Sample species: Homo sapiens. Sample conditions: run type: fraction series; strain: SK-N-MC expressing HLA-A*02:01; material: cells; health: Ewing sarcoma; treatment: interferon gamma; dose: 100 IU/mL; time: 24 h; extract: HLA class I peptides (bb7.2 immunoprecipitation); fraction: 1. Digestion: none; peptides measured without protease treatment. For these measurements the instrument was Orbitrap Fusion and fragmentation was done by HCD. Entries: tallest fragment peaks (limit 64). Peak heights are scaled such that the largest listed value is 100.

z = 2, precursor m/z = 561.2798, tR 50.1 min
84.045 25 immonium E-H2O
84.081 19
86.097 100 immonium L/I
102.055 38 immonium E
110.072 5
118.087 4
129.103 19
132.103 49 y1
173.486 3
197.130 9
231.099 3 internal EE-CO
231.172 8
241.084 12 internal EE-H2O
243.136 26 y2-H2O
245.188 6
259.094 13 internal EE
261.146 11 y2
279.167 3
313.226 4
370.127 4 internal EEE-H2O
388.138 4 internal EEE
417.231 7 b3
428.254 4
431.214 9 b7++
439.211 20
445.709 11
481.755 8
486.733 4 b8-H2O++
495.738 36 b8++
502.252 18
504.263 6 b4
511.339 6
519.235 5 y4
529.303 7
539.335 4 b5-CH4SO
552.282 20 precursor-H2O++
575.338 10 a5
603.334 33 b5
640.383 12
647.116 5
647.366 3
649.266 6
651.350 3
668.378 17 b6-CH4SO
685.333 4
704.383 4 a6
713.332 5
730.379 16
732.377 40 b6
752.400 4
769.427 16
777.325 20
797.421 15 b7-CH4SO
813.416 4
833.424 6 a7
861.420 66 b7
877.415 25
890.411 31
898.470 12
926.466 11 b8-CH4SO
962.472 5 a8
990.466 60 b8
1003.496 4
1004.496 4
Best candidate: RLM(+15.99)SVEEEL [99%]
Error: +1.4 ppm
Cleavages seen: 6 of 8
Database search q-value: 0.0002
From protein: Disabled homolog 2-interacting protein (DAB2IP, Q5VWQ8)
Residues: 1105-1113
Residues the ladder does not order: R1-M3
Probably mixed in: KIADTSNM(+15.99)LL [z=2] - y2 245.188, b3 313.226, b4 428.254, b5 529.303, b7 730.379, b8 877.415